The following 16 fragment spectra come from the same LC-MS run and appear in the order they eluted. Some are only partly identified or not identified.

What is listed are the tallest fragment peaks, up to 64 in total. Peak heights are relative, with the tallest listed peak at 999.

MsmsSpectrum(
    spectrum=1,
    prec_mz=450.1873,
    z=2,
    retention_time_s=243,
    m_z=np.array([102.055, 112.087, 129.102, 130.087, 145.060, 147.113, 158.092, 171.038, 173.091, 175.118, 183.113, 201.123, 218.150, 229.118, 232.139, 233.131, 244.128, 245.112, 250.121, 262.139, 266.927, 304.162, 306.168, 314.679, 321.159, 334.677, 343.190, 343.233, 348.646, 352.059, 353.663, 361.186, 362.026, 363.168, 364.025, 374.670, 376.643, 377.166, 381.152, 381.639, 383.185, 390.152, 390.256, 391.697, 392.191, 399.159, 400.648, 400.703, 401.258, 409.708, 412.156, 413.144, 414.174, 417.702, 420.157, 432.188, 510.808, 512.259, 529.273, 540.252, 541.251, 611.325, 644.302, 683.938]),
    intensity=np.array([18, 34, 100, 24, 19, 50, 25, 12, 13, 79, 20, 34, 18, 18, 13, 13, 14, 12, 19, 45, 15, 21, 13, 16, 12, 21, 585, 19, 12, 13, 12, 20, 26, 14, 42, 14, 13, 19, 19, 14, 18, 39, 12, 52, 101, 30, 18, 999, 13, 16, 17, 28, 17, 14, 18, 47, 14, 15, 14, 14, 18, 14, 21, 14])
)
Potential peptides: unassigned
Measured neutral mass: 898.360 Da

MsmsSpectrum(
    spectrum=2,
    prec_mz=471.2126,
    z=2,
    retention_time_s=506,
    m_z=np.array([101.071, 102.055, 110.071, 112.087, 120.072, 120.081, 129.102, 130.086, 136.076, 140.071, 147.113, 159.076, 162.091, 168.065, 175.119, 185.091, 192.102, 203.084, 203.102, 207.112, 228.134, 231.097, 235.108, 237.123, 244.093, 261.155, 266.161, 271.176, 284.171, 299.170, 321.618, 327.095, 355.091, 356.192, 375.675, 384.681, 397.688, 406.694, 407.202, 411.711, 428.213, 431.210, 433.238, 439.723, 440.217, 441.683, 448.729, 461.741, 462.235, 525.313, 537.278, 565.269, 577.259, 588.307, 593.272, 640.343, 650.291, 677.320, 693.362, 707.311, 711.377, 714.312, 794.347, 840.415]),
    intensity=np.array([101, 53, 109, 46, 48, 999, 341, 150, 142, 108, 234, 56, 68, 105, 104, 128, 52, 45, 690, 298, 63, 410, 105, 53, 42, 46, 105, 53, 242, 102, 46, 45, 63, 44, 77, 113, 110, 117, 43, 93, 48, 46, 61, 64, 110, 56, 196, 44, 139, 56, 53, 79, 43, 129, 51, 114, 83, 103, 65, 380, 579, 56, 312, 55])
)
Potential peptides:
1) FSGGC[Carbamidomethyl]GSAAK 0.80
2) FSNWEMK 0.15
Measured neutral mass: 940.411 Da
Fragment assignments (first sequence):
120.081 → Imm-F
707.311 → y8
129.102 → y1-H2O
794.347 → y9
207.112 → a2
147.113 → y1
130.086 → y1-NH3
235.108 → b2
650.291 → y7
433.238 → y5
271.176 → y3-H2O
593.272 → y6

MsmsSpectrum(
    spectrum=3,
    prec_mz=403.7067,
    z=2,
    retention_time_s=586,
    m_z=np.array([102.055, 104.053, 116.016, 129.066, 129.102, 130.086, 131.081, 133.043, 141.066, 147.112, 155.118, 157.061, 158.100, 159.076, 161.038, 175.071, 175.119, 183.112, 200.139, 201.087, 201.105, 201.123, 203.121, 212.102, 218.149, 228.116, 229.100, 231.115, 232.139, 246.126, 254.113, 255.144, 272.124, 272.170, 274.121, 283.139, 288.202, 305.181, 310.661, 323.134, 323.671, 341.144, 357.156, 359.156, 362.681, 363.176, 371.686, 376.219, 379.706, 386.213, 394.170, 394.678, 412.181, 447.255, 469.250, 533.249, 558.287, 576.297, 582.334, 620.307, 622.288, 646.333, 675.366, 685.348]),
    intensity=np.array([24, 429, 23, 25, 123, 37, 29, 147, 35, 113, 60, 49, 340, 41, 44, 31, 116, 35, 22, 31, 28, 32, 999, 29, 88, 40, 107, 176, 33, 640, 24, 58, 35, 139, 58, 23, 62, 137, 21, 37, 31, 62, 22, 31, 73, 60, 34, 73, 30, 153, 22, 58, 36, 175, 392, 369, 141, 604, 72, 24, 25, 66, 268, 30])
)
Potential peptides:
1) MVEAASAK 0.99
Theoretical neutral mass: 805.4004 Da; Bonds covered: 7 of 7; Protein: ribose-5-phosphate isomerase (AXG93_855s1030, A0A176VWL8); Location: 180-187; Measured neutral mass: 805.399 Da
Fragment assignments:
203.121 → a2
576.297 → y6
104.053 → Imm-M
675.366 → y7
231.115 → b2
447.255 → y5
558.287 → y6-H2O
305.181 → y3
129.102 → y1-H2O
147.112 → y1
218.149 → y2
376.219 → y4
159.076 → int AS
130.086 → y1-NH3
141.066 → int AS-H2O
272.124 → int EAA
201.123 → y2-NH3
359.156 → int EAAS
201.087 → int EA
131.081 → int AS-CO
102.055 → Imm-E
254.113 → int EAA-H2O
200.139 → y2-H2O

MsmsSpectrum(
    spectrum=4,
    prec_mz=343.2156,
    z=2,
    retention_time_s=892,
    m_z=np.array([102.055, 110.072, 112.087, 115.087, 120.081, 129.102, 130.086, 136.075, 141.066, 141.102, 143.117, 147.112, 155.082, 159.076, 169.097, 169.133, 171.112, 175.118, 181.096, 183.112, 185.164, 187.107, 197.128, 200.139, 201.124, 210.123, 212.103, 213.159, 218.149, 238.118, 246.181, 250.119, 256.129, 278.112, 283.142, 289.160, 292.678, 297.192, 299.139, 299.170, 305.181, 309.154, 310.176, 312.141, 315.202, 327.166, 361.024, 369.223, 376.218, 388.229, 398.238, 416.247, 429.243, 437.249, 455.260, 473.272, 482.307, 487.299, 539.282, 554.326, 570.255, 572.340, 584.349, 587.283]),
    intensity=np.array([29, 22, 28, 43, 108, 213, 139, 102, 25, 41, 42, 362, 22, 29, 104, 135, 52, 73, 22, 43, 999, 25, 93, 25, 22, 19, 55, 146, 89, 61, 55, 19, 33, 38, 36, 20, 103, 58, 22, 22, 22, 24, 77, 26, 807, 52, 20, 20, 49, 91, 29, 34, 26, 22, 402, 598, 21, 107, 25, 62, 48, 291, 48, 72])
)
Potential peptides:
1) LVGTPAK 0.98
Theoretical neutral mass: 684.4170 Da; Bonds covered: 6 of 6; Protein: Uncharacterized protein (AXG93_1962s1700, A0A176WF98); Location: 113-119; Measured neutral mass: 684.417 Da
Fragment assignments:
185.164 → a2
315.202 → y3
473.272 → y5
455.260 → y5-H2O
147.112 → y1
572.340 → y6
129.102 → y1-H2O
213.159 → b2
130.086 → y1-NH3
169.097 → int PA
218.149 → y2
554.326 → y6-H2O
238.118 → int GTP-H2O
297.192 → y3-H2O
327.166 → int GTPA
141.102 → int PA-CO
416.247 → y4
256.129 → int GTP
398.238 → y4-H2O
159.076 → int GT
200.139 → y2-H2O
141.066 → int GT-H2O
201.124 → y2-NH3

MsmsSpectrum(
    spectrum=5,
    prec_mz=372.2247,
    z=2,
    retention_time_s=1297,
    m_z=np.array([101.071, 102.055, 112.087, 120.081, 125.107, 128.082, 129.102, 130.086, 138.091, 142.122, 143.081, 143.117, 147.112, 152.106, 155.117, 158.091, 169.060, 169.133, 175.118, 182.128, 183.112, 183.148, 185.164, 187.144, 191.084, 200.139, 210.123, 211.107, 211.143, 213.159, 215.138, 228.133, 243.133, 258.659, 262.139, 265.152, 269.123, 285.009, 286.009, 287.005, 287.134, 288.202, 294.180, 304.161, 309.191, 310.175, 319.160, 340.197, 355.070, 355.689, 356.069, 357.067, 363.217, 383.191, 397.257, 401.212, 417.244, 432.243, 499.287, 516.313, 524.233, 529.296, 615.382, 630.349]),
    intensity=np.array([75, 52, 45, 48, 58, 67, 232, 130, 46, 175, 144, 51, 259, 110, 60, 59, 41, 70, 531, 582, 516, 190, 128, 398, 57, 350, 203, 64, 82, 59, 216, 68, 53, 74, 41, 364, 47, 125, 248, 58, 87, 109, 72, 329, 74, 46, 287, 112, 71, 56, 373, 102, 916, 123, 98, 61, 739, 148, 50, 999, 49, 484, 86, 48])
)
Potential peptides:
1) AGVVEIR 0.55
2) AGVVELR 0.25
Measured neutral mass: 742.435 Da
Fragment assignments (first sequence):
516.313 → y4
363.217 → prec-H2O++
417.244 → y3
175.118 → y1
200.139 → a3
210.123 → b3-H2O
288.202 → y2
615.382 → y5
101.071 → a2
258.659 → y4++
309.191 → b4-H2O
228.133 → b3
158.091 → y1-NH3
102.055 → Imm-E
499.287 → y4-NH3
112.087 → Imm-R-NH3

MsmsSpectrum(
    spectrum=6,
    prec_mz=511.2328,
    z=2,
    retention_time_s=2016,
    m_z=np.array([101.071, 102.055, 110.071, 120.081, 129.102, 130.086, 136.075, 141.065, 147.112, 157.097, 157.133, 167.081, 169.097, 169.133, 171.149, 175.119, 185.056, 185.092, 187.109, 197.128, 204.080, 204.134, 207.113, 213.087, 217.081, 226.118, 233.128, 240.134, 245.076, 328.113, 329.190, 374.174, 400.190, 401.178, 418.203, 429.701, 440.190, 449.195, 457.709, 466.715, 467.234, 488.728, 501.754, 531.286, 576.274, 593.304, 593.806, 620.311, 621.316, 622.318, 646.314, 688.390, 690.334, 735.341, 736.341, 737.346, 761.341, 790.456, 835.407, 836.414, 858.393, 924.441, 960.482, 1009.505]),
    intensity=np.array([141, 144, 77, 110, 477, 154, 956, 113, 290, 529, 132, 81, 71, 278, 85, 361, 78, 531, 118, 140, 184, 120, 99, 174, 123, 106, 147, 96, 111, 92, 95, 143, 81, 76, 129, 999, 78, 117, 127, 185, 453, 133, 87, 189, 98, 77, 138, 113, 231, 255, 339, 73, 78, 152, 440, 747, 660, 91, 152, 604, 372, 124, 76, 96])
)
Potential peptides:
1) YPDDLQDR 0.98
Theoretical neutral mass: 1020.4512 Da; Bonds covered: 6 of 7; Measured neutral mass: 1020.451 Da
Fragment assignments:
429.701 → y7++
136.075 → Imm-Y
761.341 → y6
858.393 → y7
175.119 → y1
646.314 → y5
531.286 → y4
233.128 → a2
101.071 → Imm-Q
418.203 → y3
328.113 → int PDD
400.190 → y3-H2O
401.178 → y3-NH3

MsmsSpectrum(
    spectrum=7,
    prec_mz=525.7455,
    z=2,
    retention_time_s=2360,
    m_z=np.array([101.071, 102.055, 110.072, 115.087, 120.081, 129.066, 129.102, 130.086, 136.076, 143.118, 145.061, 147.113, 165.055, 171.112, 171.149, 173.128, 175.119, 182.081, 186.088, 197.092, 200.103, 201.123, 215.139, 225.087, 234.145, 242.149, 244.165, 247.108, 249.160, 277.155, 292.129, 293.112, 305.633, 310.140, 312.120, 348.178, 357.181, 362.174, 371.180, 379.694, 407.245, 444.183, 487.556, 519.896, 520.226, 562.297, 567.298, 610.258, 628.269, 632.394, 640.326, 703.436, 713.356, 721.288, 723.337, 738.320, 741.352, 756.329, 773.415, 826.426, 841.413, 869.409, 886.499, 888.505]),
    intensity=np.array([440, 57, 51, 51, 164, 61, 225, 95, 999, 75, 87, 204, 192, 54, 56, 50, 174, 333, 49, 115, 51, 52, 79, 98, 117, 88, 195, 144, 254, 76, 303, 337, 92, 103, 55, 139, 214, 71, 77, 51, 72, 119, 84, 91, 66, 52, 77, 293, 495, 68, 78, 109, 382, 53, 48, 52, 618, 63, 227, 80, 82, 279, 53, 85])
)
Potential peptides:
1) GDRDPSLQY 0.75
Measured neutral mass: 1049.476 Da
Fragment assignments:
136.076 → Imm-Y
741.352 → b7
628.269 → b6
101.071 → Imm-Q
713.356 → a7
293.112 → y2-NH3
182.081 → y1
292.129 → y2-H2O
610.258 → b6-H2O
869.409 → b8
444.183 → b4
310.140 → y2
305.633 → b6-H2O++
242.149 → int LQ
145.061 → a2
841.413 → a8
371.180 → b7++
362.174 → b7-H2O++
201.123 → int SL
173.128 → int SL-CO
723.337 → b7-H2O

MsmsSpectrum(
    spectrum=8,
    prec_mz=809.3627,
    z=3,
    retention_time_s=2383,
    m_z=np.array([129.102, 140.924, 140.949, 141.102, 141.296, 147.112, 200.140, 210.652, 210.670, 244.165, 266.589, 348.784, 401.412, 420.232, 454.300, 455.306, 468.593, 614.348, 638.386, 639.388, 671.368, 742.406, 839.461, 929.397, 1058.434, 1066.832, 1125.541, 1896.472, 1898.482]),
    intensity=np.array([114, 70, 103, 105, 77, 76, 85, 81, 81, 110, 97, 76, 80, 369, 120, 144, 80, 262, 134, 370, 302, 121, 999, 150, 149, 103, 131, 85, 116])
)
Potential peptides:
1) LNDDREADENENGDPAGPGIEAK 0.90
Theoretical neutral mass: 2425.0630 Da; Bonds covered: 8 of 22; Protein: RNA polymerase I-specific transcription initiation factor RRN3 (AXG93_131s1350, A0A176W1R3); Location: 291-313; Measured neutral mass: 2425.066 Da
Fragment assignments:
839.461 → y9
420.232 → y9++
671.368 → y7
614.348 → y6
929.397 → b8
1058.434 → b9
1125.541 → y12
742.406 → y8
129.102 → y1-H2O
200.140 → a2
147.112 → y1

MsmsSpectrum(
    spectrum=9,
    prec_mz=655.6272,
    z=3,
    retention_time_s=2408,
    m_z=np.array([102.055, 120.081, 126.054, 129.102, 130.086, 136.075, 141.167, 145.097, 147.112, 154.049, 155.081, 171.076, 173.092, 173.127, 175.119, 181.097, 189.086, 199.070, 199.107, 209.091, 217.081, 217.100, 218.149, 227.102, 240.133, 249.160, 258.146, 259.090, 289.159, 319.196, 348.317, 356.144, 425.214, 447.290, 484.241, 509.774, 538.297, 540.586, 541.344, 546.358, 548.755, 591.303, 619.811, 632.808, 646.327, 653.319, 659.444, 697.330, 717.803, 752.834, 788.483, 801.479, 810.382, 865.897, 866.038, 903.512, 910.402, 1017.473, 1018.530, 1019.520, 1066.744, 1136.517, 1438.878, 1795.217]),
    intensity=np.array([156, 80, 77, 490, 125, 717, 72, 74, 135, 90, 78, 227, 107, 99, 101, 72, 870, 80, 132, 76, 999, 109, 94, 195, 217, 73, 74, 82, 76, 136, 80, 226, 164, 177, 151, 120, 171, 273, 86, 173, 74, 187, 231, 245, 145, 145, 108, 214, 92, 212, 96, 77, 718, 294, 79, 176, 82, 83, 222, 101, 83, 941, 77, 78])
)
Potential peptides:
1) SEEPEEKPEEQDIYSR 0.98
Theoretical neutral mass: 1963.8647 Da; Bonds covered: 9 of 15; Measured neutral mass: 1963.860 Da
Fragment assignments:
217.081 → b2
1136.517 → y9
189.086 → a2
810.382 → y13++
136.075 → Imm-Y
865.897 → y14-H2O++
540.586 → y13+++
632.808 → y10++
356.144 → int EEP
240.133 → int EK-H2O
697.330 → y11++
227.102 → int EP
538.297 → y4
425.214 → y3
102.055 → Imm-E
484.241 → int PEEK
653.319 → y5
199.107 → int EP-CO
175.119 → y1
259.090 → int EE
199.070 → b2-H2O
209.091 → int EP-H2O
258.146 → int EK

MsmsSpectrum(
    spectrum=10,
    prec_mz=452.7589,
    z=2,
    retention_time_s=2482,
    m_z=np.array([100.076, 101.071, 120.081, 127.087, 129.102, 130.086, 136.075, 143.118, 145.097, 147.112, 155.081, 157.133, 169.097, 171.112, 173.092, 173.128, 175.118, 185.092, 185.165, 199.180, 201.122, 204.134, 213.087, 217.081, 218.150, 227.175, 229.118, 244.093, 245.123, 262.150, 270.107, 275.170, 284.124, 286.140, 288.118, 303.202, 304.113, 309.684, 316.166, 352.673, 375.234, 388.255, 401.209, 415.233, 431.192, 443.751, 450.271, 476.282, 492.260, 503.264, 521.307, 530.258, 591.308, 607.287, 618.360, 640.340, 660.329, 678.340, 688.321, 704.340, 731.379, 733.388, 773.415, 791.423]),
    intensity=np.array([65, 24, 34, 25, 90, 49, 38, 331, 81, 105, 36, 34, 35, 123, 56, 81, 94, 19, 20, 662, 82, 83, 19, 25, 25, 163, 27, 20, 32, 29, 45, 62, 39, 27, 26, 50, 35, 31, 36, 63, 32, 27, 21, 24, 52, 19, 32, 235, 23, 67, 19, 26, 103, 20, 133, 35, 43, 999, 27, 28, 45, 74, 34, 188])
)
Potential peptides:
1) LLSDTISR 0.99
Theoretical neutral mass: 903.5025 Da; Bonds covered: 7 of 7; Protein: Nucleoporin Nup133/Nup155-like N-terminal domain-containing protein (AXG93_4031s1120, A0A176WFD6); Location: 18-25; Measured neutral mass: 903.503 Da
Fragment assignments:
678.340 → y6
199.180 → a2
476.282 → y4
791.423 → y7
227.175 → b2
591.308 → y5
175.118 → y1
201.122 → int LS
173.128 → int LS-CO
660.329 → y6-H2O
304.113 → int SDT
773.415 → y7-H2O
245.123 → y2-NH3
375.234 → y3
262.150 → y2
217.081 → int DT
443.751 → prec-H2O++

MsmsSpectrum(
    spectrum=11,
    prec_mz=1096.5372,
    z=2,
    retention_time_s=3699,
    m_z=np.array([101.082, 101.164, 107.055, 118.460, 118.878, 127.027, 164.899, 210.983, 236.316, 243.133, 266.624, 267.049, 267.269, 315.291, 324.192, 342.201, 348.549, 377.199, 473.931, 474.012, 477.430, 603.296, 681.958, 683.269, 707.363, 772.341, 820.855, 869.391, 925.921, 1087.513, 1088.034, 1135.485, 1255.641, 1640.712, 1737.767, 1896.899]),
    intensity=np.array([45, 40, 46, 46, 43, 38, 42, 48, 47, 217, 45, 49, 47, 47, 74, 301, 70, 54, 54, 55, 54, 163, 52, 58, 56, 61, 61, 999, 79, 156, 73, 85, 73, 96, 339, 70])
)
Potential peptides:
1) EIVLPPHEEESVTEPETEK 0.90
Theoretical neutral mass: 2191.0532 Da; Bonds covered: 7 of 18; Protein: Uncharacterized protein (MARPO_0081s0068, A0A2R6WKH0); Measured neutral mass: 2191.060 Da
Fragment assignments:
869.391 → y15++
1737.767 → y15
342.201 → b3
243.133 → b2
603.296 → y5
1087.513 → prec-H2O++
1640.712 → y14
925.921 → y16++
324.192 → b3-H2O
1088.034 → prec-NH3++
820.855 → y14++
772.341 → y13++
377.199 → y3

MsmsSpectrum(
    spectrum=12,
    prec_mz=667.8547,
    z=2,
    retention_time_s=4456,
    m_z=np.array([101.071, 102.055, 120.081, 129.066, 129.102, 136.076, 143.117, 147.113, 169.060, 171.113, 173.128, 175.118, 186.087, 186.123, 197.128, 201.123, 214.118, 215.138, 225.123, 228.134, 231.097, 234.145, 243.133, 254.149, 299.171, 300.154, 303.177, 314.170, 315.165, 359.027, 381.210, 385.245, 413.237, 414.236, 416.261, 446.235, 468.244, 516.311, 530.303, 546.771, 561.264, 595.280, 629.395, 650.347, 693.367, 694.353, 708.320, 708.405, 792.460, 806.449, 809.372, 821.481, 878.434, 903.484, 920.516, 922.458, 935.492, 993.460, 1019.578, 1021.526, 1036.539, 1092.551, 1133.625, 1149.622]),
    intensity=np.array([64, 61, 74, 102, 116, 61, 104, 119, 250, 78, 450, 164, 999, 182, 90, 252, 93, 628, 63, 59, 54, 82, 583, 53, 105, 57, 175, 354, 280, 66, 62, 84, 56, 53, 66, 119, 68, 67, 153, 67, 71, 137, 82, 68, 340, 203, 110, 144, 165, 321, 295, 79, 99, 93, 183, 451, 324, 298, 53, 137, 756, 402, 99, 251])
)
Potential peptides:
1) LEAVLDVYEQR 0.98
Theoretical neutral mass: 1333.6878 Da; Bonds covered: 9 of 10; Protein: glutathione transferase (AXG93_2035s1010, A0A176VP78); Location: 141-151; Measured neutral mass: 1333.695 Da
Fragment assignments:
215.138 → a2
243.133 → b2
922.458 → y7
1092.551 → y9
314.170 → b3
809.372 → y6
694.353 → y5
303.177 → y2
175.118 → y1
1021.526 → y8
595.280 → y4
903.484 → b8
385.245 → a4
101.071 → Imm-Q
225.123 → b2-H2O
136.076 → Imm-Y
102.055 → Imm-E
300.154 → int EAV
413.237 → b4

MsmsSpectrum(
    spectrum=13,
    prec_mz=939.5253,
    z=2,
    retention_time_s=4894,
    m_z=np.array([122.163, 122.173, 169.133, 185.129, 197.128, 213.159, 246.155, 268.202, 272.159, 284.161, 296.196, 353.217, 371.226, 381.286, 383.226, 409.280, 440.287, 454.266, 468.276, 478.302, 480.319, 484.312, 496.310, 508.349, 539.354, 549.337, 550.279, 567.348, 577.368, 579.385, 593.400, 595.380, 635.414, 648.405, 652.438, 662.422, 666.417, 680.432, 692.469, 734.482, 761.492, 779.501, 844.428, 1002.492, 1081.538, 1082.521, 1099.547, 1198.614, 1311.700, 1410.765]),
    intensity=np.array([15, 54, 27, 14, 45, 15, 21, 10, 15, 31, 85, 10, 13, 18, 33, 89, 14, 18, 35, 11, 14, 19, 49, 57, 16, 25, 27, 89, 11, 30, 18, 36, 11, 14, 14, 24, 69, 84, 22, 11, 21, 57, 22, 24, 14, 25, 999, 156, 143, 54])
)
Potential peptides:
1) ALSPVVLVPGTGGNQLEAR 0.99
Theoretical neutral mass: 1877.0371 Da; Bonds covered: 9 of 18; Protein: Uncharacterized protein (AXG93_3483s1150, A0A176WCM8); Location: 68-86; Measured neutral mass: 1877.036 Da
Fragment assignments:
1099.547 → y11
1198.614 → y12
1311.700 → y13
409.280 → int PVVL
567.348 → b6
296.196 → int PVV
680.432 → b7
508.349 → int PVVLV
779.501 → b8
1410.765 → y14
197.128 → int PV
468.276 → b5
383.226 → int SPVV
284.161 → int SPV
550.279 → y11++
169.133 → int PV-CO
1082.521 → y11-NH3
549.337 → b6-H2O
662.422 → b7-H2O
1002.492 → y10
844.428 → y8
761.492 → b8-H2O
246.155 → y2
539.354 → a6
272.159 → b3
213.159 → int VL
652.438 → a7
185.129 → b2
440.287 → a5
1081.538 → y11-H2O

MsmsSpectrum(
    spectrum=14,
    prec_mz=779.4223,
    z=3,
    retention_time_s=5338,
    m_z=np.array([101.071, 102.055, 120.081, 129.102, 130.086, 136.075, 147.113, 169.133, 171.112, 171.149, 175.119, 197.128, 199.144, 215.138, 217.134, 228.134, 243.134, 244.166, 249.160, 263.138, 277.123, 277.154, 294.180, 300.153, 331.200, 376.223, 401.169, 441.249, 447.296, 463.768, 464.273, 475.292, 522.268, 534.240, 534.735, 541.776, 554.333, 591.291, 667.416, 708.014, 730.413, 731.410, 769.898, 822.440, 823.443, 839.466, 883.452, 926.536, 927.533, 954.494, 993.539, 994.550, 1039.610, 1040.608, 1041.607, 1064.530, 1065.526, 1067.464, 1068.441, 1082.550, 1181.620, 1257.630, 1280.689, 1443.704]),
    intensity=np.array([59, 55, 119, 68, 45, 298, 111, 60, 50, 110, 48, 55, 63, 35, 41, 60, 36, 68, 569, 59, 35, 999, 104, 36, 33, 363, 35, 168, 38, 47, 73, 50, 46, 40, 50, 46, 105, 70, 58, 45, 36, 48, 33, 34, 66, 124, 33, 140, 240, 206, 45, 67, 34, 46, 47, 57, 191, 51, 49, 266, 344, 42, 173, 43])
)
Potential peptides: unidentified
Measured neutral mass: 2335.245 Da

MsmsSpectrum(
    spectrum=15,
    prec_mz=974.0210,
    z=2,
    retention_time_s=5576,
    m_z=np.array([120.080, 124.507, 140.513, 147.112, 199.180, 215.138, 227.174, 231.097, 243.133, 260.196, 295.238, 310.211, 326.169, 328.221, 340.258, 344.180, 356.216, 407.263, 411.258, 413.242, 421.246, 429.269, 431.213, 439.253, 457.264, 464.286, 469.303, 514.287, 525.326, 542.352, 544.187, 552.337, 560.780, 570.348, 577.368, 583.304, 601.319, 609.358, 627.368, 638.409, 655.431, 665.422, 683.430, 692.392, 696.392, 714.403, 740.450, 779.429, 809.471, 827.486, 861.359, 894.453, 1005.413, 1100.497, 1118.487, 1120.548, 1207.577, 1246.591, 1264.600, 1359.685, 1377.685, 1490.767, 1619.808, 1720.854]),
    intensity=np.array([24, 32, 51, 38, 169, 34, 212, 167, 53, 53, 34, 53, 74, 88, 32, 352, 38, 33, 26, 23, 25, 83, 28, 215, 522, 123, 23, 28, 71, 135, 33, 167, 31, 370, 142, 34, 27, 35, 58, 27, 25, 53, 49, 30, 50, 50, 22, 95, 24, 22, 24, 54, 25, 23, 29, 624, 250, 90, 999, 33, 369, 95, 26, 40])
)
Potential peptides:
1) LITELIGSPEDSDLGFLK 0.99
Theoretical neutral mass: 1946.0248 Da; Bonds covered: 15 of 17; Protein: Mitogen-activated protein kinase (AXG93_4773s1190, A0A176WLN0); Location: 253-270; Measured neutral mass: 1946.027 Da
Fragment assignments:
1264.600 → y12
1120.548 → y10
457.264 → b4
570.348 → b5
1377.685 → y13
344.180 → int ITE
1207.577 → y11
439.253 → b4-H2O
227.174 → b2
199.180 → a2
552.337 → b5-H2O
231.097 → int TE
577.368 → y5
542.352 → a5
464.286 → y4
1490.767 → y14
779.429 → y7
1246.591 → y12-H2O
328.221 → b3
429.269 → a4
326.169 → int ITE-H2O
894.453 → y8
260.196 → y2
310.211 → b3-H2O
665.422 → b6-H2O
243.133 → int EL
683.430 → b6
1720.854 → y16
356.216 → int ELI
147.112 → y1
215.138 → int IT
544.187 → int PEDSD
1359.685 → y13-H2O
407.263 → y3
560.780 → y10++
692.392 → y6
1619.808 → y15
809.471 → b8-H2O
120.080 → Imm-F
827.486 → b8
740.450 → b7

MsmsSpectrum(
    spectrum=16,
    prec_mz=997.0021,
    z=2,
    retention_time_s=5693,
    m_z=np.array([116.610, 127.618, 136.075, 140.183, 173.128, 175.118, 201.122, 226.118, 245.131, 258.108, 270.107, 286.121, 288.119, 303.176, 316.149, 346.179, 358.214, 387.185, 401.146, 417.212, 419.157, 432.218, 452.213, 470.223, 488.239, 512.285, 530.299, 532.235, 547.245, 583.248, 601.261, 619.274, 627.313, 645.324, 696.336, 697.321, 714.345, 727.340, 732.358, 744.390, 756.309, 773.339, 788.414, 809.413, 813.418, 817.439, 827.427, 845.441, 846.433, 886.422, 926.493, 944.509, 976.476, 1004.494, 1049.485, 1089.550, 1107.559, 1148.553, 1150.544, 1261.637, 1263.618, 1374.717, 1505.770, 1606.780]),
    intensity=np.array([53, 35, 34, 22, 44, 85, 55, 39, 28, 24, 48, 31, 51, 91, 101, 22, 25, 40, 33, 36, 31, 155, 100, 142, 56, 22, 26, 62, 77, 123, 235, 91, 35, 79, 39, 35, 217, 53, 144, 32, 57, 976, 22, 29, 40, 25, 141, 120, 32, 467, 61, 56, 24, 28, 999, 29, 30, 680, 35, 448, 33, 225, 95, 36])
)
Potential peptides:
1) SLDATMLLVYLPEDEQR 0.99
Theoretical neutral mass: 1991.9874 Da; Bonds covered: 14 of 16; Protein: 4-hydroxy-3-methylbut-2-en-1-yl diphosphate synthase (ferredoxin), chloroplastic (AXG93_4874s1380, A0A176WGN2); Location: 544-560; Measured neutral mass: 1991.990 Da
Fragment assignments:
1049.485 → y8
773.339 → y6
1148.553 → y9
886.422 → y7
1261.637 → y10
601.261 → b6-H2O
1374.717 → y11
714.345 → b7-H2O
432.218 → y3
732.358 → b7
470.223 → b5-H2O
827.427 → b8-H2O
845.441 → b8
316.149 → b3
1505.770 → y12
303.176 → y2
619.274 → b6
175.118 → y1
547.245 → y4
926.493 → b9-H2O
756.309 → y6-NH3
944.509 → b9
201.122 → b2
288.119 → int DAT
270.107 → int DAT-H2O
173.128 → a2
387.185 → b4
417.212 → int ATML
136.075 → Imm-Y
419.157 → int DATM
245.131 → int ML
358.214 → int MLL
258.108 → int EQ
346.179 → int TML

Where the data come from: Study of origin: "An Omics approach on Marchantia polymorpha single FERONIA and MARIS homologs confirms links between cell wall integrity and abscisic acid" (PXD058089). The analysed material came from Marchantia polymorpha. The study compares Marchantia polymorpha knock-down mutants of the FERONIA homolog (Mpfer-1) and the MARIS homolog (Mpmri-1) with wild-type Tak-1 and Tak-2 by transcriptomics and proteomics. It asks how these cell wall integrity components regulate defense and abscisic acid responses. Sample conditions: run type: fraction series; material: thallus with rhizoids; pooled conditions: Tak-1, Tak-2, Mpfer-1, Mpmri-1; extract: strong cation exchange fractionation; fraction: SCX fraction 5. The sample was digested using trypsin. Instrument: Q Exactive Plus; fragmentation: HCD.